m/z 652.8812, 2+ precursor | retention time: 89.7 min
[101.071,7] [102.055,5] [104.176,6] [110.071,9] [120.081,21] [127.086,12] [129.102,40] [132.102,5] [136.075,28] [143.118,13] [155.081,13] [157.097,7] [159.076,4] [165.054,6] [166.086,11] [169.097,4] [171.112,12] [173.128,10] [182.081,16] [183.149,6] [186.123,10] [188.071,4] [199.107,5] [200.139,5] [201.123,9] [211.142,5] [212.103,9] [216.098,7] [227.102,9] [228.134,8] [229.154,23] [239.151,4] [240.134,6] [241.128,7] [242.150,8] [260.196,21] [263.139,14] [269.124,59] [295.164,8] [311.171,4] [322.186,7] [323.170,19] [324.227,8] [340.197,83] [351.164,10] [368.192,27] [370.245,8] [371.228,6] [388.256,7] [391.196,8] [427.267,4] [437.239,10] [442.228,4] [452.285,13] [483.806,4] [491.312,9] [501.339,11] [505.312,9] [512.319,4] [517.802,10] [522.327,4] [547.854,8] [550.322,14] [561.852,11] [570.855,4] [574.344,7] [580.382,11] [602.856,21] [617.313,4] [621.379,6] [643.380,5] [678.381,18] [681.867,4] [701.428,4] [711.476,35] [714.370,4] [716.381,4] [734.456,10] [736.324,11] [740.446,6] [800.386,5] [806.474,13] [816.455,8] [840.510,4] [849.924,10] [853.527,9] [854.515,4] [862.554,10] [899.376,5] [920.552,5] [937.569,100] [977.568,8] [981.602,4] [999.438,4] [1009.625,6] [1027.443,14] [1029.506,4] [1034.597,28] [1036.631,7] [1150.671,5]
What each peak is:
132.102  y(1) +L
260.196  y(2) +K
388.256  y(3) +Q
501.339  y(4) +L
711.476  y(6) +PI
840.510  y(7) +E
937.569  y(8) +P
1036.631  y(9) +V
1150.671  y(10) +N
155.081  b(2) +GP
269.124  b(3) +N
368.192  b(4) +V
370.245  y(3)-H2O
371.228  y(3)-NH3
920.552  y(8)-NH3
351.164  b(4)-NH3
127.086  a(2)
241.128  a(3)
340.197  a(4)
311.171  internal PNV
324.227  internal PIL
437.239  internal PEPI
452.285  internal PILQ
550.322  internal PEPIL
580.382  internal PILQK
678.381  internal PEPILQ
101.071  immonium Q
102.055  immonium E
What it could be:
1) GPNVPEPILQKL [0.99]
Modifications: none
Bond coverage: 9 of 11
From protein: von Willebrand factor A domain-containing protein 8 (VWA8, A3KMH1)
Residues: 944-955
Taxon: Homo sapiens
Measured neutral mass: 1303.748 Da
Residues the ladder does not order: G1-P2, P7-I8
Probable second peptide in the scan: VGIGDKIRGILY, charge 2, m/z 652.39; its peaks: b(2) 157.097, y(1) 182.081, y(2) 295.164, b(5) 442.228, y(6) 734.456, y(7) 862.554, y(9) 1034.597

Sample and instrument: The sample was prepared from Homo sapiens. Sample details: material: prefrontal cortex, sarkosyl-insoluble filament extract; clinical group: FTLD-TDP type C; extract: sarkosyl-insoluble, chymotrypsin digest; fraction: 4. The proteins underwent chymotrypsin digestion. How were the spectra acquired? On Q Exactive Plus, using HCD.